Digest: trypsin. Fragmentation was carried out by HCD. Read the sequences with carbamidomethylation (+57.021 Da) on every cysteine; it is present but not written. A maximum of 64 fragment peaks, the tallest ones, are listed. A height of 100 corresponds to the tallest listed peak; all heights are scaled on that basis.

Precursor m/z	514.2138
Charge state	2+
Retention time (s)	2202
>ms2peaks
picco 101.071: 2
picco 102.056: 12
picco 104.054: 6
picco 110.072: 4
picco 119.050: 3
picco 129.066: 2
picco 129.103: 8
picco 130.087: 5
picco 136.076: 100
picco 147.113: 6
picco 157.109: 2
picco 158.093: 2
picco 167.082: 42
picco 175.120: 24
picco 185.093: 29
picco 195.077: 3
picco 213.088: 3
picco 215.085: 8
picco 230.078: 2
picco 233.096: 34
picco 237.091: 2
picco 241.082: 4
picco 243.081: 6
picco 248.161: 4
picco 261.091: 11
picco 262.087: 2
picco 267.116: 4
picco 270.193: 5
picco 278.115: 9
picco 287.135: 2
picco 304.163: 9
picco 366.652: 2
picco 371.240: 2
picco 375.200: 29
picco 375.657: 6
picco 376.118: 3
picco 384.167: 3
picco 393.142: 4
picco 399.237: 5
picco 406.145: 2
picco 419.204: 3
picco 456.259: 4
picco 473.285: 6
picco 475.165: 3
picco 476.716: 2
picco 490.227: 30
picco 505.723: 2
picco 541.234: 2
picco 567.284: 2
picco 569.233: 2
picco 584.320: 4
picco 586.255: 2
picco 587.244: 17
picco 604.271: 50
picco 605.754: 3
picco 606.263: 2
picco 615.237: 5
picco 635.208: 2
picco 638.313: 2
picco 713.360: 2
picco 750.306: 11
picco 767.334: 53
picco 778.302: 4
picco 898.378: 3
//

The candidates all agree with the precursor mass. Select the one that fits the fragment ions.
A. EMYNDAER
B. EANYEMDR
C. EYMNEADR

Best fit: A

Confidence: confident
Labelled peaks:
- 102.056: a1
- 104.054: immonium M
- 136.076: immonium Y
- 157.109: y1-H2O
- 158.093: y1-NH3
- 175.120: y1
- 230.078: ND internal
- 233.096: a2
- 243.081: b2-H2O
- 261.091: b2
- 278.115: YN internal
- 287.135: y2-NH3
- 304.163: y2
- 375.200: y3
- 375.657: y6-NH3++
- 384.167: y6++
- 393.142: YND internal
- 406.145: b3-H2O
- 490.227: y4
- 586.255: y5-H2O
- 587.244: y5-NH3
- 604.271: y5
- 750.306: y6-NH3
- 767.334: y6
- 898.378: y7